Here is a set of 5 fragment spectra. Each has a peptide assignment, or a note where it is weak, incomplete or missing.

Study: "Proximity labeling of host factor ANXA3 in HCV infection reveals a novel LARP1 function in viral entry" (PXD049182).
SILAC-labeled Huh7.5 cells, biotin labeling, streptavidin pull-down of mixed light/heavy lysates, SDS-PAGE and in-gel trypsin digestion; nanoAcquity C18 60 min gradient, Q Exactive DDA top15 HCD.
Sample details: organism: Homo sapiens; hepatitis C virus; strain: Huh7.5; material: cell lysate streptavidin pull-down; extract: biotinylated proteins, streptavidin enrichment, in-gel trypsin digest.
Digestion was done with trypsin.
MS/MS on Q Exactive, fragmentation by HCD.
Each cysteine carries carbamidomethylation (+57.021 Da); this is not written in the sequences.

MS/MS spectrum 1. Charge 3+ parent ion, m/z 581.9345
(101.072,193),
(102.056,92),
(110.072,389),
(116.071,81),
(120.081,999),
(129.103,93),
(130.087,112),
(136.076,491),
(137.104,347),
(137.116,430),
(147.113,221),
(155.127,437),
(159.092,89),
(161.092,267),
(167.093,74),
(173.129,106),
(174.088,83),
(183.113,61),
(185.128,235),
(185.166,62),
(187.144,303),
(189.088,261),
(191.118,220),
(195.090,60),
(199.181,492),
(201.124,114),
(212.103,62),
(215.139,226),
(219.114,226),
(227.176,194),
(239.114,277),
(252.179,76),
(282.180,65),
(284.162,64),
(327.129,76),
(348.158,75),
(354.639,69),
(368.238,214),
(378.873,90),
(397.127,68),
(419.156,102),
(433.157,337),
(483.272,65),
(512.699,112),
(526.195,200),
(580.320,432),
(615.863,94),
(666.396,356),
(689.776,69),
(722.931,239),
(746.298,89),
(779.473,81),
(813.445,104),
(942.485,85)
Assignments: no ion series assigned
Possible peptides: unassigned

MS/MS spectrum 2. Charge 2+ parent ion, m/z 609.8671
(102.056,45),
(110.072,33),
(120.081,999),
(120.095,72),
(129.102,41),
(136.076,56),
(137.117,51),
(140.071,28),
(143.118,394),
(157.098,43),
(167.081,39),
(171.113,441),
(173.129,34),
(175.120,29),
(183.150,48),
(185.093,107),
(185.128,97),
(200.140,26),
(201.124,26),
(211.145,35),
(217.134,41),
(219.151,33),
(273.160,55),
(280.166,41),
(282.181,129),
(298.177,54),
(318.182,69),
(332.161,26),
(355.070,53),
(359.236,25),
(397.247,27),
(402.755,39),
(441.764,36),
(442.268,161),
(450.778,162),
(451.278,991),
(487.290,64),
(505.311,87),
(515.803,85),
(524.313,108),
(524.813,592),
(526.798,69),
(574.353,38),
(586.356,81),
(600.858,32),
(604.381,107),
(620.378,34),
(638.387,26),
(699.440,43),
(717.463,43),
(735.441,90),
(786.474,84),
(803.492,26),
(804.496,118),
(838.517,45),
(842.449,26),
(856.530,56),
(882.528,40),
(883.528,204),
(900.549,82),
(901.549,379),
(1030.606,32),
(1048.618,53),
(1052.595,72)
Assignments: no ion series assigned
Possible peptides: no confident match

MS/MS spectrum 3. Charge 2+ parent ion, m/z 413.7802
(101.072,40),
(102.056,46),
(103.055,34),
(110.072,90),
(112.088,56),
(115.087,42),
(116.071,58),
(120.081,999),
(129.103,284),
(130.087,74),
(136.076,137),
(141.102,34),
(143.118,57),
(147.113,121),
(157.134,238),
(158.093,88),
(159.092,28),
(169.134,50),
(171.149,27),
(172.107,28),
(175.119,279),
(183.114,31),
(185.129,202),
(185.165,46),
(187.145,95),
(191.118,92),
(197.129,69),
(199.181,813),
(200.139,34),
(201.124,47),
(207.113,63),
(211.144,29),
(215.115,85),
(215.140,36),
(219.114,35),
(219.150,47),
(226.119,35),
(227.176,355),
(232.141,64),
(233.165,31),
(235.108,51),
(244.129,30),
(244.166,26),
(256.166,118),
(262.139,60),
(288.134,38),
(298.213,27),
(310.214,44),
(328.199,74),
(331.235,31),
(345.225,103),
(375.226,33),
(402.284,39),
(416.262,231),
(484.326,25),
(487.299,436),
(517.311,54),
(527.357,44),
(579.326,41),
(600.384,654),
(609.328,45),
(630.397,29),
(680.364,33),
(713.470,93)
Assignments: 175.119 is y1+ | 232.141 is y2+ | 345.225 is y3+ | 416.262 is y4+ | 487.299 is y5+ | 600.384 is y6+ | 713.470 is y7+ | 227.176 is b2+ | 158.093 is y1-NH3+ | 215.115 is y2-NH3+ | 328.199 is y3-NH3+ | 199.181 is a2+ | 157.134 is int(LA-CO) | 185.129 is int(LA) | 256.166 is int(LAA) | 298.213 is int(LLA) | 112.088 is Imm-R-NH3
Possible peptides: {"LLLAALGR": 0.99}
Theoretical neutral mass: 825.5436 Da
Matched intensity: 53%

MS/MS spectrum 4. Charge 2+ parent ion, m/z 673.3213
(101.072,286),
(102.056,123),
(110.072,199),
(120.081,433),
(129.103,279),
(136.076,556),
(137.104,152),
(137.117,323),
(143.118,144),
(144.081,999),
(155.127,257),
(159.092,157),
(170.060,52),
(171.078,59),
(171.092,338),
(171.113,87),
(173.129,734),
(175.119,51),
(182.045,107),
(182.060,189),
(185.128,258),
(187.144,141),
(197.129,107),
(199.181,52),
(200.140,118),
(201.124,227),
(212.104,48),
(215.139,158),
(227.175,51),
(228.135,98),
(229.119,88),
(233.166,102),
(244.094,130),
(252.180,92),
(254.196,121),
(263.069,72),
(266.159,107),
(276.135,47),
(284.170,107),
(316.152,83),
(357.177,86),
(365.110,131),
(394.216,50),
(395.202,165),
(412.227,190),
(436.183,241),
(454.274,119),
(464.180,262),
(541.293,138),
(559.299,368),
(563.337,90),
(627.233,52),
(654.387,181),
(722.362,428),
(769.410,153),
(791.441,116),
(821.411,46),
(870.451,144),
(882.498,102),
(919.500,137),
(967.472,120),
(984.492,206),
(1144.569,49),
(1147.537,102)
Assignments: no ion series assigned
Possible peptides: no confident match

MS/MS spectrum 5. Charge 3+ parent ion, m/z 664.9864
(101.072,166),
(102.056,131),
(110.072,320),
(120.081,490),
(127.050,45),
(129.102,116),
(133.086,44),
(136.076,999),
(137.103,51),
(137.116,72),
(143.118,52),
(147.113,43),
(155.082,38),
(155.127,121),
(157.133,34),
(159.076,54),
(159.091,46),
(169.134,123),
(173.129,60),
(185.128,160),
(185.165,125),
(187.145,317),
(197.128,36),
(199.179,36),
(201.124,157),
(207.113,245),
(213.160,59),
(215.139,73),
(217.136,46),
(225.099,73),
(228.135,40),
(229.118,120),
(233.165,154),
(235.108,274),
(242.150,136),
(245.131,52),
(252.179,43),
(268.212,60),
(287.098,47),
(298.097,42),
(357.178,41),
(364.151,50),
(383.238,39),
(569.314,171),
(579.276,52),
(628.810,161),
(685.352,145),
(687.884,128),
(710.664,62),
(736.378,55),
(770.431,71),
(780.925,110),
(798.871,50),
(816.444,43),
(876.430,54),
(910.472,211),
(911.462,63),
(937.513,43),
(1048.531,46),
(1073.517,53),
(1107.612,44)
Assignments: no ion series assigned
Possible peptides: unidentified